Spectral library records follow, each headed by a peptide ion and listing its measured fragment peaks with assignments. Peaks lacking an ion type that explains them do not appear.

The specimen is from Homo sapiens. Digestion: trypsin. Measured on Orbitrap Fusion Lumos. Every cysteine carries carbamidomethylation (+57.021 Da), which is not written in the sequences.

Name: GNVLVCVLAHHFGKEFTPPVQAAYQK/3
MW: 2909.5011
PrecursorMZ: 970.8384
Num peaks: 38
172.071 63 b2
243.145 17 a3
258.144 14 y2-NH3
260.106 6 int VC
271.140 83 b3
275.172 9 y2
292.128 7 int YQ
294.182 7 int PPV
325.187 7 int PVQ
367.196 7 b4-NH3
373.192 8 int LVC
384.224 29 b4
438.235 13 y3
455.297 6 a5
466.270 8 b5-NH3
483.293 13 b5
493.279 7 int PPVQA
501.273 14 y9^2
509.269 10 y4
564.315 10 int PPVQAA
580.309 13 y5
708.368 8 y6
904.482 15 y8
924.466 8 y16^2
955.494 7 b17^2
984.506 7 y9-NH3
1001.539 100 y9
1085.059 7 y19^2
1085.557 10 y10-NH3
1102.588 16 y10
1134.587 7 y20^2
1214.615 17 y21^2
1249.656 13 y11
1264.141 10 y22^2
1264.641 20 y22^2+i
1320.690 17 y23^2
1378.711 9 y12
1563.831 9 y14
How sure: 99%

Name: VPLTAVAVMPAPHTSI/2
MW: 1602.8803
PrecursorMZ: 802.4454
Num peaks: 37
169.133 35 a2
183.149 27 int PL-CO
197.128 36 b2
207.124 11 int PH-CO
211.144 19 int PL
215.139 15 int LT
235.118 43 int PH
242.150 11 int AVA
294.181 31 int PLT-H2O
310.211 18 b3
312.192 31 int PLT
383.230 39 int PLTA
393.254 12 b4-H2O
403.209 10 int PAPH
411.258 24 b4
454.302 13 a5
457.237 12 y4
464.284 16 b5-H2O
482.297 60 b5
536.281 35 y5-H2O
554.294 100 y5
581.365 20 b6
591.288 11 int PAPHTS
625.320 16 y6
652.403 42 b7
704.363 18 y7-H2O
722.384 83 y7
751.458 10 b8
853.425 45 y8
952.485 22 y9
1005.534 12 y10-H2O
1023.526 47 y10
1122.598 29 y11
1193.623 37 y12
1276.666 13 y13-H2O
1294.672 35 y13
1407.772 15 y14
How sure: 99%